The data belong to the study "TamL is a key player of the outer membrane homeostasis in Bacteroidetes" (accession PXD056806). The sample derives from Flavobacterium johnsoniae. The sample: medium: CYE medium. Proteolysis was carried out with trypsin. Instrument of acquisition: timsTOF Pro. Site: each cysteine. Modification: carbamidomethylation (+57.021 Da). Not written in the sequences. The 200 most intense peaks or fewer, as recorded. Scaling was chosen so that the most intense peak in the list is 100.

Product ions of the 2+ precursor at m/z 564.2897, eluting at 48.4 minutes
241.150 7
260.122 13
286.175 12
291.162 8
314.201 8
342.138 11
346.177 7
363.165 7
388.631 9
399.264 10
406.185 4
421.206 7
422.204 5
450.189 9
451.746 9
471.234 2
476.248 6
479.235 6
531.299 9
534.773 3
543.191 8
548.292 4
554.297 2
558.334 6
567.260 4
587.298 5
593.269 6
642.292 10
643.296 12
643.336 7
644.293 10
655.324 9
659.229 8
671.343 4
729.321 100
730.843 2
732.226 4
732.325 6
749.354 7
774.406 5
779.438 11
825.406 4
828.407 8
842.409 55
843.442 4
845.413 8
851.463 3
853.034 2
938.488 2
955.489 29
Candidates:
1. TALLSYGMSGK (confidence 0.99)
Mods: none | Elemental formula: C49H82N12O16S | Theoretical neutral mass: 1126.5692 Da | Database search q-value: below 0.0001 | Neutral mass: 1126.565 Da
Ion assignments:
286.175 → b(3)
291.162 → y(3)
399.264 → b(4)
421.206 → int LSYG
479.235 → y(5)
642.292 → y(6)
729.321 → y(7)
842.409 → y(8)
955.489 → y(9)